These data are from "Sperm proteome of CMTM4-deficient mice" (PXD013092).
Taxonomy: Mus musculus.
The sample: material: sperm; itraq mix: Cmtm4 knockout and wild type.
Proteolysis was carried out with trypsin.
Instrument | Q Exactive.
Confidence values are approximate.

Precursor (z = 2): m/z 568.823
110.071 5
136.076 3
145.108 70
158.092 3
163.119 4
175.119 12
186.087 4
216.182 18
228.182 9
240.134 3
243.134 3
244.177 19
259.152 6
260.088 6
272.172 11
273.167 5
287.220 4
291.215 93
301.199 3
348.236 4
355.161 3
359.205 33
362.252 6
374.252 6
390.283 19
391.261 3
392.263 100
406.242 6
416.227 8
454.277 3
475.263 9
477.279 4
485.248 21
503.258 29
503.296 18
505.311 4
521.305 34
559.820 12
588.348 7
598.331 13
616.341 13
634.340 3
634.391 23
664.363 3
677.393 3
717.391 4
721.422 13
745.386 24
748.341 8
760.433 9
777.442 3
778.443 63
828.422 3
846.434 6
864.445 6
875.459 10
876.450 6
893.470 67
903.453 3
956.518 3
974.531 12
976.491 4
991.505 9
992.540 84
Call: (itraq4)-VN(deam)GSLETK(itraq4)
Confidence in the match: 99%
Elemental formula: C43[13C]6H85N11[15N]2O17; Theoretical neutral mass: 1135.6328 Da; Intensity explained: 74%; Bonds covered: 7 of 7; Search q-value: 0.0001; Taxon: Mus musculus
Fragment matches: 392.263 y2, 291.215 y1, 145.108 tag ion, 893.470 y7, 778.443 y6, 521.305 y3, 359.205 b2, 503.258 b4, 745.386 b6, 634.391 y4, 485.248 b4-H2O, 244.177 b1, 503.296 y3-H2O, 216.182 a1, 616.341 b5, 598.331 b5-H2O, 721.422 y5, 559.820 parent-H2O 2+, 875.459 y7-H2O, 475.263 a4, 760.433 y6-H2O, 416.227 b3, 588.348 a5, 876.450 y7-NH3, 374.252 y2-H2O, 260.088 int N(deam)GS, 846.434 b7, 717.391 a6, 828.422 b7-H2O, 243.134 int LE